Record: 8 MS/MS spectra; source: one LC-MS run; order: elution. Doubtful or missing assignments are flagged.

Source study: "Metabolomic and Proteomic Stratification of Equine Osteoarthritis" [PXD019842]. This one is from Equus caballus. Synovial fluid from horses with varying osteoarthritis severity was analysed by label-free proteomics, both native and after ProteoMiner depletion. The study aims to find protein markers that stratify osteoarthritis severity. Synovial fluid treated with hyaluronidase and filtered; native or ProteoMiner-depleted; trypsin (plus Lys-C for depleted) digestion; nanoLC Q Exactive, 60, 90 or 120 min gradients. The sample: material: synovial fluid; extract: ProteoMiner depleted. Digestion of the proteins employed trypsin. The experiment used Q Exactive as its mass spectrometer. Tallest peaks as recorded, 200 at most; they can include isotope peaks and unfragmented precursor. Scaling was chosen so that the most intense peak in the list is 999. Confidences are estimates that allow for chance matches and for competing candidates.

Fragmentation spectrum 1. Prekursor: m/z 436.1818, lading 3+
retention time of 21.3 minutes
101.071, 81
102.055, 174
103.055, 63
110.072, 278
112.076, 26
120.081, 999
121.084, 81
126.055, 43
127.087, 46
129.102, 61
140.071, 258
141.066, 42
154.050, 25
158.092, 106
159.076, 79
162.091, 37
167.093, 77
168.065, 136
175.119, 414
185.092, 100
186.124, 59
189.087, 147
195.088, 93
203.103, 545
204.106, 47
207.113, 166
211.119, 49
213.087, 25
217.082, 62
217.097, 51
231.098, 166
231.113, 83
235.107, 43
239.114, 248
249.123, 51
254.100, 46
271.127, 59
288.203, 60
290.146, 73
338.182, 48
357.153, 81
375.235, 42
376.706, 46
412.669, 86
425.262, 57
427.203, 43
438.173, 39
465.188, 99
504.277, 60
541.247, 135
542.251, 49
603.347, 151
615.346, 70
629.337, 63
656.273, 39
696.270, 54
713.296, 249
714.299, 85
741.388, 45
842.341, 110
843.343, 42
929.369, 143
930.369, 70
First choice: TEFSEGDNHDR
Posterior probability: 99%
Ions assigned: immonium F (120.081), a2+ (203.103), y1+ (175.119), immonium H (110.072), y6+ (713.296), immonium E (102.055), b2+ (231.098), internal FS-CO (207.113), internal SE-CO (189.087), y8+ (929.369), y4+ (541.247), y7+ (842.341), y1-NH3+ (158.092), y8++ (465.188), y7-H2O++ (412.669), y6+ isotope (714.299), y6++ (357.153), immonium F isotope (121.084), y2+ (290.146), y8+ isotope (930.369), internal SE (217.082), y4++ (271.127), y6-NH3+ (696.270), internal FS-H2O (217.097), y4+ isotope (542.251), a2+ isotope (204.106), y3+ (427.203), internal FS (235.107), y7+ isotope (843.343), y5+ (656.273), b2-H2O+ (213.087)

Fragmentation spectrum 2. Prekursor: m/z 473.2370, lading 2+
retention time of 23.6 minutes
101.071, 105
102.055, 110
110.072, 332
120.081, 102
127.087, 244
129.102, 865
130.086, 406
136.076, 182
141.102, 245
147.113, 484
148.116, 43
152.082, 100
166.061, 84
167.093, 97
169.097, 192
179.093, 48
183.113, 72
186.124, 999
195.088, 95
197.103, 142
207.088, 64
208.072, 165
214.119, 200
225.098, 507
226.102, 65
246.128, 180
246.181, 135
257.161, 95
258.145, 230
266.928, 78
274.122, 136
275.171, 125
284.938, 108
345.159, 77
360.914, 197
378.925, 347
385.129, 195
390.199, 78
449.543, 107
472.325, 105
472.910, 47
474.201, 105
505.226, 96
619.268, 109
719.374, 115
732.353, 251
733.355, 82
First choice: NVLNN(deam)DQK
Posterior probability: 95%
Ions assigned: a2+ (186.124), y1-H2O+ (129.102), y1+ (147.113), y1-NH3+ (130.086), y6+ (732.353), y2-NH3+ (258.145), b2+ (214.119), y2+ (275.171), y5+ (619.268), immonium Q (101.071), y4+ (505.226), y2-H2O+ (257.161), y6+ isotope (733.355), y3+ (390.199), y1+ isotope (148.116)

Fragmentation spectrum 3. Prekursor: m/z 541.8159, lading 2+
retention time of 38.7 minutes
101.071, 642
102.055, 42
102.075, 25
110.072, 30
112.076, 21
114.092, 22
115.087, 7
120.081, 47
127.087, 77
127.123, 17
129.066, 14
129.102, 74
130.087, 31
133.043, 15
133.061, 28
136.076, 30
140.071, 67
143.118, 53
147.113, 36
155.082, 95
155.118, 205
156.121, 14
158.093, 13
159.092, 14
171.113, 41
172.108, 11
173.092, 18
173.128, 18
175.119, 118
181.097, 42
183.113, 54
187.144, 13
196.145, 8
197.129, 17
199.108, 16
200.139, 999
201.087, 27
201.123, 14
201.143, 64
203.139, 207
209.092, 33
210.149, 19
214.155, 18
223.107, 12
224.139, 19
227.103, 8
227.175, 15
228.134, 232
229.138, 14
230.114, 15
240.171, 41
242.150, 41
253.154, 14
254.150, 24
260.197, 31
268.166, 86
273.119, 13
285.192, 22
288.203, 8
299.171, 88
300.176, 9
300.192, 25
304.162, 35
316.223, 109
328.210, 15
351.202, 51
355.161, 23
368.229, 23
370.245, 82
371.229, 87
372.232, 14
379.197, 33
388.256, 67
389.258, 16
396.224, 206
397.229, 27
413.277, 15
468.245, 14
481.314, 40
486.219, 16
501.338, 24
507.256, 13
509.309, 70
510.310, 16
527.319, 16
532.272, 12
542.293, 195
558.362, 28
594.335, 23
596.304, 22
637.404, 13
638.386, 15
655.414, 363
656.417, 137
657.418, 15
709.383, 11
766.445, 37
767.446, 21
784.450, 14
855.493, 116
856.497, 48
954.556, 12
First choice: (cam)-AVAEPGIQLK
Posterior probability: 90%
Ions assigned: a2+ (200.139), a1+ (101.071), y6+ (655.414), b2+ (228.134), internal PGIQ (396.224), y6+ isotope (656.417), y8+ (855.493), internal PG (155.082), b3+ (299.171), y3-NH3+ (371.229), internal PGI (268.166), y3-H2O+ (370.245), internal PG-CO (127.087), y1-H2O+ (129.102), internal PGIQL (509.309), y3+ (388.256), a2+ isotope (201.143), internal VA-CO (143.118), y8+ isotope (856.497), immonium E (102.055), internal IQ (242.150), internal VA (171.113), y7-H2O+ (766.445), y1+ (147.113), internal EP-H2O (209.092), y2+ (260.197), y1-NH3+ (130.087), y5+ (558.362), internal AE (201.087), internal PGIQ isotope (397.229), a1+ isotope (102.075), y4+ (501.338), internal AEPG (355.161), y7-H2O+ isotope (767.446), internal IQ-CO (214.155), internal AE-CO (173.092), internal PGIQL isotope (510.310), y3+ isotope (389.258), internal EP-CO (199.108), y6-NH3+ (638.386), y6+ 2nd isotope (657.418), y6++ (328.210), b2+ isotope (229.138), b1+ (129.066), y3-NH3+ isotope (372.232), y7+ (784.450), b5-H2O+ (507.256), y9+ (954.556), b3+ isotope (300.176), internal EP (227.103)

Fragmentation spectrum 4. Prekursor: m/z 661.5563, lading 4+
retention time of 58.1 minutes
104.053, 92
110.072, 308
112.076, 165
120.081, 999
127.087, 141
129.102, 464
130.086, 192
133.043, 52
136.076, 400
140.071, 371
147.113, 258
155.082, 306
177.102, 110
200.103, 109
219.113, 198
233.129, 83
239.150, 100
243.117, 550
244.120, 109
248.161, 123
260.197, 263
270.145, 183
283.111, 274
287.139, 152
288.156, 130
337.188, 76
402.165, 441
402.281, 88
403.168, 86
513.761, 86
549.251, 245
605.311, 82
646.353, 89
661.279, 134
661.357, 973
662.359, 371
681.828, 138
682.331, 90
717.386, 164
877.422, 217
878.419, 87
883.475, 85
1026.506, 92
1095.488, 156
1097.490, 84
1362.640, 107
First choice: M(ox)YSVN(deam)GHAFGSLPGLSMC(cam)AEDRVK
Posterior probability: 90%
Ions assigned: immonium F (120.081), y1-H2O+ (129.102), immonium Y (136.076), immonium H (110.072), internal PG (155.082), a2+ (283.111), y1+ (147.113), y7+ (877.422), internal AF (219.113), y1-NH3+ (130.086), y6+ (717.386), y9+ (1095.488), internal PG-CO (127.087), y12++ (681.828), y12+ (1362.640), immonium M (104.053), y12++ isotope (682.331), y5+ (646.353), y3+ (402.281), y7+ isotope (878.419), immonium C(cam) (133.043)

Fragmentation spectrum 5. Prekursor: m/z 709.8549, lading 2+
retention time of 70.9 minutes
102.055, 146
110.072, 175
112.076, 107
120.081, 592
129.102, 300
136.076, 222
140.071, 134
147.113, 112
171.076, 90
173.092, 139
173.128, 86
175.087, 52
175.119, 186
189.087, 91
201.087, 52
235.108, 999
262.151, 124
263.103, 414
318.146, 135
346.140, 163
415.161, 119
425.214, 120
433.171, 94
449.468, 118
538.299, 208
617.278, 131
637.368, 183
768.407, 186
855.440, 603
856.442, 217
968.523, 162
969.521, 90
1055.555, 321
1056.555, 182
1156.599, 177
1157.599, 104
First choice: DFTSLSMVLYSR
Posterior probability: 99%
Ions assigned: a2+ (235.108), y7+ (855.440), immonium F (120.081), b2+ (263.103), y9+ (1055.555), immonium Y (136.076), y7+ isotope (856.442), y4+ (538.299), y6+ (768.407), y1+ (175.119), y5+ (637.368), y9+ isotope (1056.555), y10+ (1156.599), b3-H2O+ (346.140), y8+ (968.523), internal SMV (318.146), y2+ (262.151), y3+ (425.214), y10+ isotope (1157.599), b4-H2O+ (433.171), internal TS (189.087), internal TS-H2O (171.076), y8+ isotope (969.521)

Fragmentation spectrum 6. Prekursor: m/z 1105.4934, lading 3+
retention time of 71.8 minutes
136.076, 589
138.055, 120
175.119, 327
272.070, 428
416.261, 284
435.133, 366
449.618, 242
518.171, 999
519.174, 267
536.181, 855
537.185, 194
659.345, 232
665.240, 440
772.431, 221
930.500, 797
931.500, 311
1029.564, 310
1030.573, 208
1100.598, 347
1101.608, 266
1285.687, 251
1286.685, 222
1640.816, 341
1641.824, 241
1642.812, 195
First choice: C(cam)Q(-nh3)YTFSVASPSESSC(cam)PEEGQAVSAIQDLQR
Posterior probability: 40%
Ions assigned: b4-H2O+ (518.171), b4+ (536.181), y8+ (930.500), immonium Y (136.076), b5-H2O+ (665.240), b2+ (272.070), b3+ (435.133), y10+ (1100.598), y15+ (1640.816), y1+ (175.119), y8+ isotope (931.500), y9+ (1029.564), y3+ (416.261), b4-H2O+ isotope (519.174), y10+ isotope (1101.608), y12+ (1285.687), y15+ isotope (1641.824), y5+ (659.345), y12+ isotope (1286.685), y6+ (772.431), y9+ isotope (1030.573), b4+ isotope (537.185)

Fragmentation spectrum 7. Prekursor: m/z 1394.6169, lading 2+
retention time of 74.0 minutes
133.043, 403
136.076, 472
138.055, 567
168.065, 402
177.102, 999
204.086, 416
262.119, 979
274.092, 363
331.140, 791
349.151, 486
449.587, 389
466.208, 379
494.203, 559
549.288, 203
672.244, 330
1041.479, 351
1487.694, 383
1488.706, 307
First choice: (cam)-FGSYC(cam)PTTC(cam)GIADFLSNYQTSVDK
Posterior probability: 40%
Ions assigned: a1+ (177.102), b2+ (262.119), b3-H2O+ (331.140), b4-H2O+ (494.203), b3+ (349.151), immonium Y (136.076), immonium C(cam) (133.043), y13+ (1487.694), y9+ (1041.479), b5+ (672.244), y13+ isotope (1488.706), y5+ (549.288)

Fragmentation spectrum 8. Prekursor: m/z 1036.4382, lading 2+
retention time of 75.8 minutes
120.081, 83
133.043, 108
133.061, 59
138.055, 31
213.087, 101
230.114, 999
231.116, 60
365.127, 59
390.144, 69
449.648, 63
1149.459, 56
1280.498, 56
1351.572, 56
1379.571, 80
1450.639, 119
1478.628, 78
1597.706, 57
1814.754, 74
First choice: unassigned